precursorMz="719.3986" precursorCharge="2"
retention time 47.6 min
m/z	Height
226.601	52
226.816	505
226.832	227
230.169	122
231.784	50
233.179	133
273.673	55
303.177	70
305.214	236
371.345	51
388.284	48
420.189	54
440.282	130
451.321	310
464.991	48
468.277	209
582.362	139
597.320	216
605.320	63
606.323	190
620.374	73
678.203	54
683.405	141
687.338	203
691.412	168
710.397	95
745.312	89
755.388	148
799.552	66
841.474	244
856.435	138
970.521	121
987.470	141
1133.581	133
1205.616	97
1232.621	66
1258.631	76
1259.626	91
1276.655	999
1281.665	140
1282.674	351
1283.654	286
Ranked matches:
  [TMTpro]-YEGTTMK[TMTpro] (secure)
Modifications: a TMTpro tag on the N-terminus and a TMTpro tag on K7
Formula: C51[13C]14H106N10[15N]4O19S
Explained intensity: 33%
Bond coverage: 5 of 6
Protein match: tRNA-2-methylthio-N(6)-dimethylallyladenosine synthase (miaB, Q6MLC6)
Taxon: Bdellovibrio bacteriovorus
Order not fixed by the main ion series: G3-T4
Annotated peaks:
305.214 tag ion
440.282 a1
451.321 y1
468.277 b1
582.362 y2
597.320 b2
683.405 y3
710.397 prec-H2O²⁺
755.388 b4
841.474 y5
856.435 b5
970.521 y6
987.470 b6

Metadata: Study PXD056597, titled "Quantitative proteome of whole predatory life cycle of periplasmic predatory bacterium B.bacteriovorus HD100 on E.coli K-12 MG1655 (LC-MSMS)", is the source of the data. The sample comes from Bdellovibrio bacteriovorus HD100. Experimental condition: strain: HD100 and K-12 MG1655; material: cell pellet; genotype: wild type; medium: Ca/HEPES buffer. Proteolytic enzyme: trypsin. The mass spectrometer used for acquisition was Orbitrap Fusion Lumos.